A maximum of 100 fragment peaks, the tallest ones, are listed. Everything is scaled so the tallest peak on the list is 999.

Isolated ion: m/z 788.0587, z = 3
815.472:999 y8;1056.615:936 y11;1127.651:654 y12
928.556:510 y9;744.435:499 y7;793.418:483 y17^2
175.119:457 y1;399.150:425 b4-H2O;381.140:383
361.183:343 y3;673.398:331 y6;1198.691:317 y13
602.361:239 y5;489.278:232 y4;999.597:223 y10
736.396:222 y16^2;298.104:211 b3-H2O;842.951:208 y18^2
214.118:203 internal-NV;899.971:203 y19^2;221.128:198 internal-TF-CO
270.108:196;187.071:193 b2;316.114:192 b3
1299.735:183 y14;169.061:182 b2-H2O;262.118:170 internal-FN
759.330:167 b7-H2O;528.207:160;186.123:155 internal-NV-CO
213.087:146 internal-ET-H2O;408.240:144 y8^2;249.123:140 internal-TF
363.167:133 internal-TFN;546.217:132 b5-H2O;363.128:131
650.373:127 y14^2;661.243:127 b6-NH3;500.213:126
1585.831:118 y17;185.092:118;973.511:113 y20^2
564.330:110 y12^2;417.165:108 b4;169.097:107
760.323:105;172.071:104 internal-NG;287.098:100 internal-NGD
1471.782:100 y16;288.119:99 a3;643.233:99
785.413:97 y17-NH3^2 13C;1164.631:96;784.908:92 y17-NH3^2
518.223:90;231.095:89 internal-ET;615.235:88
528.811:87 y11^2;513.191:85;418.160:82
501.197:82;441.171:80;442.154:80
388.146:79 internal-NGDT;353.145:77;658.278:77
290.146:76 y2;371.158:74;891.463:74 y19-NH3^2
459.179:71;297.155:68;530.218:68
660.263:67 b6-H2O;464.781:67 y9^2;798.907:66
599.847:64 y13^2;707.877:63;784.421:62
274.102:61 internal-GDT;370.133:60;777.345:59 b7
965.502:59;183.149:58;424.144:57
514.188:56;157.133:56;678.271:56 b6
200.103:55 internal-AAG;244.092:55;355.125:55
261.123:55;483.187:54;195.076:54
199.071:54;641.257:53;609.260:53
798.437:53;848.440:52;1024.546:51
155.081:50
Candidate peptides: {"EGETFNVNGDTAAGAIAAALKADR": "99%"}
Mods: none; Chemical formula: C99H160N30O37; Calculated monoisotopic mass: 2361.1561 Da; Bonds covered: 21 of 23; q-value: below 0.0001; Protein: Acetylglutamate kinase (argB, Q5LW17); Organism: Ruegeria pomeroyi; Neutral mass: 2361.154 Da; Residues the ladder does not order: E1-G2, G9-D10

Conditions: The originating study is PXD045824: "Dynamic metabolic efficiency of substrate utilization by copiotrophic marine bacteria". Organisms in this study: Alteromonas macleodii and Ruegeria pomeroyi DSS-3. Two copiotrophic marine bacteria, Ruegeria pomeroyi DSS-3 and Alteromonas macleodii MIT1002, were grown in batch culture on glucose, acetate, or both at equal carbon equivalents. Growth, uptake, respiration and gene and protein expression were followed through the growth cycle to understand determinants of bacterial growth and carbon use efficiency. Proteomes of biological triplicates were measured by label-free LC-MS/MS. The sample: strain: DSS-3; material: cells; medium: acetate. enzyme=trypsin. Spectra from Orbitrap Fusion.